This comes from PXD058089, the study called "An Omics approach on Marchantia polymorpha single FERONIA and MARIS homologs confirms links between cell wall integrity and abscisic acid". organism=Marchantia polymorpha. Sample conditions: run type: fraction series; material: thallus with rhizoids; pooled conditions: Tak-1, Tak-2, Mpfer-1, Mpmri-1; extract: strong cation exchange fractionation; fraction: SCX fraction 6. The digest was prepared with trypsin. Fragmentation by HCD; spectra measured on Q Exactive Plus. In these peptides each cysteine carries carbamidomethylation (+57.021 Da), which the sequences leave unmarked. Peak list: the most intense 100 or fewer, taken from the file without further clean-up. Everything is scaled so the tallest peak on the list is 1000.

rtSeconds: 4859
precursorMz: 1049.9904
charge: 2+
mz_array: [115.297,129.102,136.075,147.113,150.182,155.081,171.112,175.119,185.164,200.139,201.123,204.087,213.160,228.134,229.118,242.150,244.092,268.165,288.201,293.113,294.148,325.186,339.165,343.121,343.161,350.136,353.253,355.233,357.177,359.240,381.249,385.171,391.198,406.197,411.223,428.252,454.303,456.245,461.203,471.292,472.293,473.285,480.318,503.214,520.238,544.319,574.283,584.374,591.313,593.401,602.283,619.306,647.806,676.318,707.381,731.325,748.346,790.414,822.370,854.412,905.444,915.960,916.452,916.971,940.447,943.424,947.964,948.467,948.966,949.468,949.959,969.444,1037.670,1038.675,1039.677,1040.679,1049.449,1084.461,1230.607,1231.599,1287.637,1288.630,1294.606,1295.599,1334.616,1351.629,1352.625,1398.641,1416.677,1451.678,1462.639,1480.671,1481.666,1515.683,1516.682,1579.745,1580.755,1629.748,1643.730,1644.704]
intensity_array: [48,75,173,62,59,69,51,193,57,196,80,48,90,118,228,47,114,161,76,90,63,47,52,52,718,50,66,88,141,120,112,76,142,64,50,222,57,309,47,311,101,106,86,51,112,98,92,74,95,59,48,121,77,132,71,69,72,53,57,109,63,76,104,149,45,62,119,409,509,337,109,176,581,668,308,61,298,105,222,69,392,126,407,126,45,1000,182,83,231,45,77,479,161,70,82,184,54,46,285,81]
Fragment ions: y1+ +R (175.119), y2+ +I (288.201), y3+ +A (359.240), y4+ +N (473.285), y5+ +A (544.319), y6+ +Y (707.381), y7+ +M(ox) (854.412), y8+ +D (969.444), y9+ +D (1084.461), y11+ +PL (1294.606), y11++ (647.806), y12+ +G (1351.629), y12++ (676.318), y13+ +E (1480.671), y14+ +Y (1643.730), y14++ (822.370), b2+ +VE (229.118), b3+ +N (343.161), b4+ +L (456.245), b5+ +Y (619.306), b6+ +E (748.346), y7-CH4SO+ (790.414), y8-CH4SO+ (905.444), y11-CH4SO+ (1230.607), y12-CH4SO+ (1287.637), y13-CH4SO+ (1416.677), y14-CH4SO+ (1579.745), b5-NH3+ (602.283), b6-NH3+ (731.325), a2+ (201.123), a4+ (428.252), a5+ (591.313), int. GP (155.081), int. NL-CO (200.139), int. NL (228.134), int. EN (244.092), int. GPL (268.165), int. YE (293.113), int. ENL-H2O (339.165), int. YEG (350.136), int. ENL (357.177), int. NLY (391.198), int. LYE (406.197), int. ENLY (520.238), Y immonium (136.075), y12-CH4SO+ M+1 (1288.630), y11+ M+1 (1295.599), y12+ M+1 (1352.625), y13+ M+1 (1481.666), y14-CH4SO+ M+1 (1580.755)
Interpretation: VENLYEGPLDDM(ox)YANAIR - confident
Calculated monoisotopic mass: 2097.9677 Da
Precursor error: -0.7 ppm
Intensity explained: 58%
Bonds covered: 15 of 17
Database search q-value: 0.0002
Organism: Marchantia polymorpha
Precursor neutral mass: 2097.966 Da
Residues whose order the peaks leave open: V1-E2, P8-L9